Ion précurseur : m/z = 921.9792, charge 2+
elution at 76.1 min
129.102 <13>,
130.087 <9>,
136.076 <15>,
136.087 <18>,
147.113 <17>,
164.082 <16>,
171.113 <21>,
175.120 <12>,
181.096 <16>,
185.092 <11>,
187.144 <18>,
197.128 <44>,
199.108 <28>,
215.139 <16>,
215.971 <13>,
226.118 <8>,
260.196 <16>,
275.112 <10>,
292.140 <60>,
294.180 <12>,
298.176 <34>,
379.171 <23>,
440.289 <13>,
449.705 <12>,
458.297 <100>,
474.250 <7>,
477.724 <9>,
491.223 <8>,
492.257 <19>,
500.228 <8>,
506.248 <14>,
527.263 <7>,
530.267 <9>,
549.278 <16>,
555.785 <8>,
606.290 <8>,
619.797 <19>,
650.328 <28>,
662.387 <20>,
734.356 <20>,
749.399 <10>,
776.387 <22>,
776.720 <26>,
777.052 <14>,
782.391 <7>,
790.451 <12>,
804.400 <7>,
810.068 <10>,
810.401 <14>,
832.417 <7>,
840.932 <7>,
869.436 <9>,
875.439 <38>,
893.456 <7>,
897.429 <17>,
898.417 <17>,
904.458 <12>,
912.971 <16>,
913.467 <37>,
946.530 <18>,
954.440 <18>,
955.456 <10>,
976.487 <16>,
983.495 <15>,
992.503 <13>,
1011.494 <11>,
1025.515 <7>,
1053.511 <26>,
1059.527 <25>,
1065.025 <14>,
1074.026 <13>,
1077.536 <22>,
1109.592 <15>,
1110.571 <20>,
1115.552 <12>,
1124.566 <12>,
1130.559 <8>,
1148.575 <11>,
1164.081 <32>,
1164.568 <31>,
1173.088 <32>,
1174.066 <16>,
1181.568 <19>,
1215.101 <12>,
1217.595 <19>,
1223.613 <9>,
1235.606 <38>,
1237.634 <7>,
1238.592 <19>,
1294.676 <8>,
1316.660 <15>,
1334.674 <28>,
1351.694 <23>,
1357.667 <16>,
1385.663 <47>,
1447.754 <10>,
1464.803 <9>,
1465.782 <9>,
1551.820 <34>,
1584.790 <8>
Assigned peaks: 458.30 is y4; 292.14 is b2; 1385.66 is b13; 197.13 is int. TI-H2O; 913.47 is parent-NH3²⁺; 1551.82 is y15; 199.11 is int. PT; 1334.67 is y13-NH3; 1053.51 is b10; 1351.69 is y13; 379.17 is b3; 171.11 is int. LG; 662.39 is y6; 734.36 is b7; 619.80 is b12²⁺; 1181.57 is b11; 492.26 is b4; 1238.59 is b12; 954.44 is b9; 187.14 is int. TI-CO; 946.53 is y9; 136.09 is a1; 147.11 is y1; 897.43 is b8; 215.14 is int. TI; 549.28 is b5; 164.08 is b1; 1357.67 is a13; 912.97 is parent-H2O²⁺; 260.20 is y2; 181.10 is int. PT-H2O; 1109.59 is y10; 136.08 is immonium Y; 440.29 is y4-H2O; 129.10 is y1-H2O; 790.45 is y7; 275.11 is b2-NH3; 1447.75 is y14-NH3; 130.09 is y1-NH3; 477.72 is b9²⁺; 1294.68 is y12; 527.26 is b10²⁺; 1025.52 is a10; 474.25 is b4-H2O
Proposed sequence: (+26.02)-HQSLGGQYGVQGFPTIK
ID confidence: more likely than not, 70%
Precursor neutral mass: 1841.944 Da

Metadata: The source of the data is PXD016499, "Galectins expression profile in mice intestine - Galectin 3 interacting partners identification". Source organism: Mus musculus. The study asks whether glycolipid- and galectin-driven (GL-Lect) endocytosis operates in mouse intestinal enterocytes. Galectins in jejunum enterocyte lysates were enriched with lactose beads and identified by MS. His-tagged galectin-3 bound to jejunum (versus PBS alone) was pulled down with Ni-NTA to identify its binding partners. Conditions of this sample: strain: C57BL/6; material: jejunum enterocytes. Cleaved with trypsin. Ions fragmented via HCD.